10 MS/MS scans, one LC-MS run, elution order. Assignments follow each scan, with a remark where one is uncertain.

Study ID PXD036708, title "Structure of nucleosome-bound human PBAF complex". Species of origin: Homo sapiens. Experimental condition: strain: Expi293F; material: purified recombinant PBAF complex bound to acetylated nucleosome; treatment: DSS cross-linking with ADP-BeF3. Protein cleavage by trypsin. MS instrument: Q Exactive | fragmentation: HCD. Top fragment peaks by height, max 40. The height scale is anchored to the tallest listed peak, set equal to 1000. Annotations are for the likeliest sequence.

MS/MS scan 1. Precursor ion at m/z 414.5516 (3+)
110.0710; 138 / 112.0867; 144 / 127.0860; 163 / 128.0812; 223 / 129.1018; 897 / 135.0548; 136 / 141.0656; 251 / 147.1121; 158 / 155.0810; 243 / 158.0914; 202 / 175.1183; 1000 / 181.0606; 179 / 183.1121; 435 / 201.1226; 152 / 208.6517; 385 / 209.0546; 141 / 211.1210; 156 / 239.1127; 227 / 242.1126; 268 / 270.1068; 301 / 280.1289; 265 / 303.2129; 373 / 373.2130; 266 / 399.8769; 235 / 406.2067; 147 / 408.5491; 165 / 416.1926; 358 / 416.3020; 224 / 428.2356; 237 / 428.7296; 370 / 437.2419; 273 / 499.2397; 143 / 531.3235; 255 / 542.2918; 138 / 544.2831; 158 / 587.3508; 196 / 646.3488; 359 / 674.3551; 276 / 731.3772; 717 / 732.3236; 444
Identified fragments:
Imm-R-NH3 112.0867
b2-H2O 141.0656
y1-NH3 158.0914
y1 175.1183
y3^2 208.6517
a3 242.1126
b3 270.1068
y2 303.2129
y6^2 373.2130
p-H2O^3 408.5491
y7-H2O^2 428.2356
y7-NH3^2 428.7296
y7^2 437.2419
y4 531.3235
y9^2 542.2918
y5 646.3488
Assignment: GTE(-h2o)VQVDDIKR
How sure: low
Close rivals: GT(-h2o)EVQVDDIKR [very low]
Same sequence; the site is what is uncertain.

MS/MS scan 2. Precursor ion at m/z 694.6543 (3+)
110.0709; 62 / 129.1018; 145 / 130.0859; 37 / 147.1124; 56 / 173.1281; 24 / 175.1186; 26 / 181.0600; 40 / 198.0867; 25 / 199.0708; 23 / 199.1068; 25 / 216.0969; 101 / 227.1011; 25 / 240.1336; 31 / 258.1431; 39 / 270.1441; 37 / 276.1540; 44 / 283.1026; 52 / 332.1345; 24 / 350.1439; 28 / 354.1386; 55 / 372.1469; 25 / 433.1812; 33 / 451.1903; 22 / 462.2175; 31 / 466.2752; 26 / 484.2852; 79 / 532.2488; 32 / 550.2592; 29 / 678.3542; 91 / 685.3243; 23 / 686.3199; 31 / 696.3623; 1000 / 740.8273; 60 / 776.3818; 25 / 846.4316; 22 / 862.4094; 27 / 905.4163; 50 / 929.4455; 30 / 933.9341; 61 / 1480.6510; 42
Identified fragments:
y1-H2O 129.1018
y1-NH3 130.0859
y1 147.1124
b2-H2O 198.0867
b2-NH3 199.0708
b2 216.0969
y2-H2O 258.1431
y2 276.1540
b4-H2O 372.1469
y4 462.2175
y13^2 740.8273
y8 846.4316
y17^2 933.9341
y13 1480.6510
Assignment: SQSSIVPEEEQAANKGEEK, carrying a sodium ion in place of a proton (+21.982 Da) at an undetermined site
How sure: low
Close rivals: none

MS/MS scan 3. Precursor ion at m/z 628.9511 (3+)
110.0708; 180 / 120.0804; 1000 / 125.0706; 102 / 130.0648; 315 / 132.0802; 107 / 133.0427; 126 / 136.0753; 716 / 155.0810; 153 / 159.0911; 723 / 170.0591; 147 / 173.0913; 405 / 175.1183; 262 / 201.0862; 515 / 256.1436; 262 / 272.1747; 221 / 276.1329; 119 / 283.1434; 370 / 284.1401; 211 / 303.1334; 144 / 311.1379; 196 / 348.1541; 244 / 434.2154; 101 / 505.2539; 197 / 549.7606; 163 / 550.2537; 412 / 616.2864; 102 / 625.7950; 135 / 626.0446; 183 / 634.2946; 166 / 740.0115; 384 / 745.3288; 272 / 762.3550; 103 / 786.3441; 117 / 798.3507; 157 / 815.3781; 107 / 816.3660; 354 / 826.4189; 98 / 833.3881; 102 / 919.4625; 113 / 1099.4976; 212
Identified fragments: nothing assigned
Assignment: unidentified

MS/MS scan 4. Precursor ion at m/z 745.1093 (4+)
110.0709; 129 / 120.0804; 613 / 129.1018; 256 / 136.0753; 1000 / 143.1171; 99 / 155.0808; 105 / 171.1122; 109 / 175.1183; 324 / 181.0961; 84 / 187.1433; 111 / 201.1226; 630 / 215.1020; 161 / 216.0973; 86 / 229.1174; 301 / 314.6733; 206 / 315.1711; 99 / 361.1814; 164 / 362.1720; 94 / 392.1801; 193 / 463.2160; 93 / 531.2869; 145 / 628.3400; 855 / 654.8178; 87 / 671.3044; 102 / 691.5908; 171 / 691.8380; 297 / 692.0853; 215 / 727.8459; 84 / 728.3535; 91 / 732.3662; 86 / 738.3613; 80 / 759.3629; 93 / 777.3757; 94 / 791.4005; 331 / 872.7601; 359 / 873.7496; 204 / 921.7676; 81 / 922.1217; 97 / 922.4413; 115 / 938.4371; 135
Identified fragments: nothing assigned
Assignment: no peptide assigned

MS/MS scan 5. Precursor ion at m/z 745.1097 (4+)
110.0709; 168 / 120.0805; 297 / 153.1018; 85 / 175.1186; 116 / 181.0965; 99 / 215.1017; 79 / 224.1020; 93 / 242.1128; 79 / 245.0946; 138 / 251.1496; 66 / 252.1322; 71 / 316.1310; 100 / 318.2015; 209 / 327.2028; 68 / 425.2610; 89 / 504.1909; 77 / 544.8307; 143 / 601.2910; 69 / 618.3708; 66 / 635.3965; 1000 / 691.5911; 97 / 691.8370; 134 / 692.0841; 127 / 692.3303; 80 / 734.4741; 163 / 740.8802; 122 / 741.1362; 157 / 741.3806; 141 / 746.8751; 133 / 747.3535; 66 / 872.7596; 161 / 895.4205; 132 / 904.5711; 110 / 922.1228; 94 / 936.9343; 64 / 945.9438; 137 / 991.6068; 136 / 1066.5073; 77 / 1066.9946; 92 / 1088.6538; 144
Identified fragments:
Imm-F 120.0805
b2 215.1017
y6 601.2910
y25^3 872.7596
b17^2 895.4205
b18-H2O^2 936.9343
b18^2 945.9438
Assignment: VDFPTAIGMVVERDDGSTLMEIDGD(-h2o)KGK
How sure: very low
Close rivals: VDFPTAIGMVVERDDGSTLMEID(-h2o)GDKGK [very low]
Same sequence; the site is what is uncertain.

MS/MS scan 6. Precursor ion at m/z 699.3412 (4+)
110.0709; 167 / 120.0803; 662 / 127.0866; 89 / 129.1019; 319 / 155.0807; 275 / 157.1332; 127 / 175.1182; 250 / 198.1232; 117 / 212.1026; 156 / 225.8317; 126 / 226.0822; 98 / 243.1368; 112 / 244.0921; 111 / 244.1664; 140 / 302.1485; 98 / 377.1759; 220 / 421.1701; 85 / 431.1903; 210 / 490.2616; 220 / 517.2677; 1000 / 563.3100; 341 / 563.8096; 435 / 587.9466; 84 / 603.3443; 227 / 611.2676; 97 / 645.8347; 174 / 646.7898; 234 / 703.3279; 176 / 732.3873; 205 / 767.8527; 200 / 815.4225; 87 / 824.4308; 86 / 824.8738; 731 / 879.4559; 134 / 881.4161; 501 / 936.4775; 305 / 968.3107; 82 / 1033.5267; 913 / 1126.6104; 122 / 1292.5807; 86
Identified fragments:
Imm-F 120.0803
internal-PG-CO 127.0866
internal-PG 155.0807
y1 175.1182
internal-EN-H2O 226.0822
internal-EN 244.0921
internal-PGF 302.1485
y3 377.1759
internal-PGFE 431.1903
y4 490.2616
y9^2 517.2677
b16^3 587.9466
y5 603.3443
b11^2 611.2676
b12^2 646.7898
b13^2 703.3279
y6 732.3873
b14^2 767.8527
b15^2 824.8738
y7 879.4559
b16^2 881.4161
y8 936.4775
y9 1033.5267
b12 1292.5807
Assignment: GKEDGK(cam)DSEFAAIENLPGFELLSDR
How sure: very low
Close rivals: GK(cam)EDGKDSEFAAIENLPGFELLSDR [very low]; (cam)-GKEDGKDSEFAAIENLPGFELLSDR [very low]; GKEDGKDSE(cam)FAAIENLPGFELLSDR [very low]
Same sequence; the site is what is uncertain.

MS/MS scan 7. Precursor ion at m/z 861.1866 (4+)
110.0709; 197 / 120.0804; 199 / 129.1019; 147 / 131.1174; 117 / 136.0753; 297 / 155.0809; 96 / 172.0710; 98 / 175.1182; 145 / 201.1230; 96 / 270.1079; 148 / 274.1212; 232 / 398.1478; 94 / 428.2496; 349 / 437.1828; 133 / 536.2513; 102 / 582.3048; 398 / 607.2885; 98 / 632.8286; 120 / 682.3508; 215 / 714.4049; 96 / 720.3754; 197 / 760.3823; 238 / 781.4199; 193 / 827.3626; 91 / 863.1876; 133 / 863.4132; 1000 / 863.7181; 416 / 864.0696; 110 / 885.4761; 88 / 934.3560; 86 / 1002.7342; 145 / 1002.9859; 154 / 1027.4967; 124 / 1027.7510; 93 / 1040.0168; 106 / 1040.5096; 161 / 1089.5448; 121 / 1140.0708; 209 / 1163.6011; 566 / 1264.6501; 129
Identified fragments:
Imm-H 110.0709
Imm-Y 136.0753
y1 175.1182
internal-PGD 270.1079
b3 398.1478
y11^2 582.3048
y12^2 632.8286
y6 682.3508
b20^3 760.3823
y7 781.4199
b18^2 1040.0168
b18^2 isotope 1040.5096
b19^2 1089.5448
b20^2 1140.0708
y11 1163.6011
y12 1264.6501
Assignment: EMHLAEQVTN(deam)NLKELAQQVTPGDIVSTYGVR
How sure: very low
Close rivals: EMHLAEQVTNN(deam)LKELAQQVTPGDIVSTYGVR [very low]
Same sequence; the site is what is uncertain.

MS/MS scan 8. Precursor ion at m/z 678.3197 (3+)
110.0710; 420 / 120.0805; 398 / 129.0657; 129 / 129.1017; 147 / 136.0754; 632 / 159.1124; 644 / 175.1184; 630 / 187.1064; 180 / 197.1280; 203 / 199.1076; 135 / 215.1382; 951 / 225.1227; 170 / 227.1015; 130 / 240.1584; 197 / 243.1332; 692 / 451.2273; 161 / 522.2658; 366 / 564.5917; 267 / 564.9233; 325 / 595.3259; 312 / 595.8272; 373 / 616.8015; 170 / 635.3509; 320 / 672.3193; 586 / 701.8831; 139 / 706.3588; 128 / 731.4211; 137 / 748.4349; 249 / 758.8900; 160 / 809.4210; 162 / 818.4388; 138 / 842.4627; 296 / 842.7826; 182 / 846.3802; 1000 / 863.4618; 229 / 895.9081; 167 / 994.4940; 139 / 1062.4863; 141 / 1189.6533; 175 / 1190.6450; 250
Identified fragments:
Imm-F 120.0805
Imm-Y 136.0754
y1 175.1184
internal-VP 197.1280
a2 215.1382
b2-H2O 225.1227
b2 243.1332
y3 451.2273
y4 522.2658
y14^3 564.5917
y14^3 isotope 564.9233
y5 635.3509
p-H2O^3 672.3193
y6 748.4349
y14^2 846.3802
y7 863.4618
y15^2 895.9081
y8 994.4940
Assignment: ELVPESQAYMDLLAFER + a sodium ion in place of a proton (+21.982 Da) (site open)
How sure: fairly high
Close rivals: none

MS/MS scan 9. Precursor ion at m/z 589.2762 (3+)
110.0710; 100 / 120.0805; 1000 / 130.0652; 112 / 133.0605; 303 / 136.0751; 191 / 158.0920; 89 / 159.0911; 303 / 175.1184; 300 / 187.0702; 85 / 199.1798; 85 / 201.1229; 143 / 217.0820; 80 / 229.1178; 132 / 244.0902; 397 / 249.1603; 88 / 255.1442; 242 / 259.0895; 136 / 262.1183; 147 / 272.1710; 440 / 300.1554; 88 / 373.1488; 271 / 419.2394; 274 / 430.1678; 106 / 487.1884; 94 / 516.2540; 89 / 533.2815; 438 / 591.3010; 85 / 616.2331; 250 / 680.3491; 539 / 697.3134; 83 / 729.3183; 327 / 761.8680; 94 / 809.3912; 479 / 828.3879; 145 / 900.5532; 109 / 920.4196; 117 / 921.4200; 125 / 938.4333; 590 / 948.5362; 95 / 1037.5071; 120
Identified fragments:
Imm-F 120.0805
y1-NH3 158.0920
Imm-W 159.0911
y1 175.1184
internal-GE 187.0702
internal-VE-CO 201.1229
internal-VE 229.1178
b2 244.0902
y2-NH3 255.1442
internal-EE 259.0895
internal-FN 262.1183
y2 272.1710
internal-GEI 300.1554
internal-WGE 373.1488
y3 419.2394
b3 430.1678
b4 487.1884
y4-NH3 516.2540
y4 533.2815
b5 616.2331
y5 680.3491
b6 729.3183
y12^2 761.8680
y6 809.3912
b7 828.3879
y7-H2O 920.4196
y7-H2O isotope 921.4200
y7 938.4333
y8 1037.5071
Assignment: N(deam)QWGEIVEEFNFPR
How sure: fairly high
Close rivals: NQ(deam)WGEIVEEFNFPR [very low]
Same sequence; the site is what is uncertain.

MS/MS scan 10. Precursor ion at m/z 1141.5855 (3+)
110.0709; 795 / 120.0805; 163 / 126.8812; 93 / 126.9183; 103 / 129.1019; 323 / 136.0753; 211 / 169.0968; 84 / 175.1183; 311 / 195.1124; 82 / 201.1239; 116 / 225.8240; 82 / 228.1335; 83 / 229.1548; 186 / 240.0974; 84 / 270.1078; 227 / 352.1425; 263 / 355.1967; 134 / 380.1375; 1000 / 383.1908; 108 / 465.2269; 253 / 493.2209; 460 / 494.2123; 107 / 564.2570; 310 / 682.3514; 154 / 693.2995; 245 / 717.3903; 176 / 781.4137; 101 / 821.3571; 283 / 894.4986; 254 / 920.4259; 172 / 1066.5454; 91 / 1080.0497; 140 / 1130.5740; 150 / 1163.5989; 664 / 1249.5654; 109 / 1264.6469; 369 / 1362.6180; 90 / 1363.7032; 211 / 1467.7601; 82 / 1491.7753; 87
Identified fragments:
Imm-H 110.0709
Imm-Y 136.0753
y1 175.1183
internal-VT 201.1239
internal-QV 228.1335
internal-E(-h2o)Q 240.0974
internal-PGD 270.1078
internal-VTPG 355.1967
b3-H2O 380.1375
internal-PGDI 383.1908
b4-H2O 493.2209
b5-H2O 564.2570
y6 682.3514
b6 693.2995
y7 781.4137
b7 821.3571
y8 894.4986
b8 920.4259
y10 1066.5454
b19^2 1080.0497
b20^2 1130.5740
y11 1163.5989
b11 1249.5654
y12 1264.6469
y13 1363.7032
y14 1491.7753
Assignment: EMHLAE(-h2o)QVTNNLKELAQQVTPGDIVSTYGVR
How sure: low
Close rivals: E(-h2o)MHLAEQVTNNLKELAQQVTPGDIVSTYGVR [very low]; EMHLAEQVT(-h2o)NNLKELAQQVTPGDIVSTYGVR [very low]
Same sequence; the site is what is uncertain.